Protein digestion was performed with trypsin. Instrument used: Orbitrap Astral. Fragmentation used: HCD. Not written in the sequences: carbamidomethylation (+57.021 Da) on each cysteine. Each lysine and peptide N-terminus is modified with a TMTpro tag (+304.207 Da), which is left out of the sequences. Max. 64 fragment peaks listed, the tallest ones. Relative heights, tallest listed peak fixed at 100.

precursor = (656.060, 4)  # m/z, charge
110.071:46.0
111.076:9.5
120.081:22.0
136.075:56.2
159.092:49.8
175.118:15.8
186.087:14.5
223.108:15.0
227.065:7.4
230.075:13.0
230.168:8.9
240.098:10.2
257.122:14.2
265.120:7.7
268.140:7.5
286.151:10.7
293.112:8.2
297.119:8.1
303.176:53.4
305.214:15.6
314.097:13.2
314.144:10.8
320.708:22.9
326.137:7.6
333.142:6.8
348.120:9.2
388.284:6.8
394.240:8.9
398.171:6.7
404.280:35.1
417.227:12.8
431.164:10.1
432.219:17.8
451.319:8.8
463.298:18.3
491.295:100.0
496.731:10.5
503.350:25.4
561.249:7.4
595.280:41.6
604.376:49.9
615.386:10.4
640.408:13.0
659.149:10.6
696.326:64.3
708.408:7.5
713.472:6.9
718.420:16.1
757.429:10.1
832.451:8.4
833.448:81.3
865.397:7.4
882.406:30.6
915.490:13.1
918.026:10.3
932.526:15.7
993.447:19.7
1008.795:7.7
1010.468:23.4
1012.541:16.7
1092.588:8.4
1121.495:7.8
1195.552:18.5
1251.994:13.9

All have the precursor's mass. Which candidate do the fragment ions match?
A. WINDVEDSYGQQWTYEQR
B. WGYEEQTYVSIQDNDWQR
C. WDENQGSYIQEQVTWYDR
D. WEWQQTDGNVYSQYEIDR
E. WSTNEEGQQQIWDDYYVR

WINDVEDSYGQQWTYEQR, candidate A.

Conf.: 99%
Explained peaks: {"175.118": "y(1)", "303.176": "y(2)", "432.219": "y(3)", "595.280": "y(4)", "696.326": "y(5)", "882.406": "y(6)", "1010.468": "y(7)", "1195.552": "y(9)", "491.295": "b(1)", "604.376": "b(2)", "718.420": "b(3)", "833.448": "b(4)", "932.526": "b(5)", "286.151": "y(2)-17", "993.447": "y(7)-17", "496.731": "y(7)-18^2", "1121.495": "y(8)-17", "561.249": "y(8)-17^2", "915.490": "b(5)-17", "463.298": "a(1)", "186.087": "int(GQ)", "230.075": "int(ND)", "257.122": "int(QQ)", "265.120": "int(TY)", "293.112": "int(YE)", "314.144": "int(GQQ)", "136.075": "immonium Y", "159.092": "immonium W", "305.214": "whole tag"}